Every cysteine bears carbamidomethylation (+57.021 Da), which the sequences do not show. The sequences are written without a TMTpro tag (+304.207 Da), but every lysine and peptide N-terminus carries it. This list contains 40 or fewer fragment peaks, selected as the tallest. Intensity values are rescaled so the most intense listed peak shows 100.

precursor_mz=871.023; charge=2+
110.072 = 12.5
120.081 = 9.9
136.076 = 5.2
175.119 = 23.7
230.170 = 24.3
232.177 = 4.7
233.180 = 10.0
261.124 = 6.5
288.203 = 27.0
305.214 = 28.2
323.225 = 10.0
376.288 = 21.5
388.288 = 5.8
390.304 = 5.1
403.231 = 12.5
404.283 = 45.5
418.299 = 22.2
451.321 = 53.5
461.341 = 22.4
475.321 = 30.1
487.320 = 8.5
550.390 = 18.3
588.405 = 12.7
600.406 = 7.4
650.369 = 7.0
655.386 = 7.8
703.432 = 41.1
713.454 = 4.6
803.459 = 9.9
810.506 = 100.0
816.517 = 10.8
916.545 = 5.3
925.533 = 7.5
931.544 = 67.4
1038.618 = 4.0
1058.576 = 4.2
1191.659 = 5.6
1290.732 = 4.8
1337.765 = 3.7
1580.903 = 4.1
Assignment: VALDLDPYVK
ID confidence: confident, 99%
Also possible: none
Cleavages seen: 9 of 9 | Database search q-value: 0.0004 | Order not fixed by the main ion series: none
Peak assignments:
y4	810.51
b6	931.54
y1	451.32
b1	404.28
b4	703.43
b2	475.32
cleaved tag	305.21
a1	376.29
y2	550.39
b3	588.41
b5	816.52
y5	925.53
internal PY	261.12
b8	1191.66
immonium Y	136.08
b9	1290.73
y3	713.45
y6	1038.62
y9	1337.77

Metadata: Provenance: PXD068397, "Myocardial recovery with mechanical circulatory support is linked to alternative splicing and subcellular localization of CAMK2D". Sample source (organism): Homo sapiens. Digestion enzyme: trypsin. Mass spectrometer used: Q Exactive HF-X. Charge deconvolution was applied to those fragments whose charge was readable.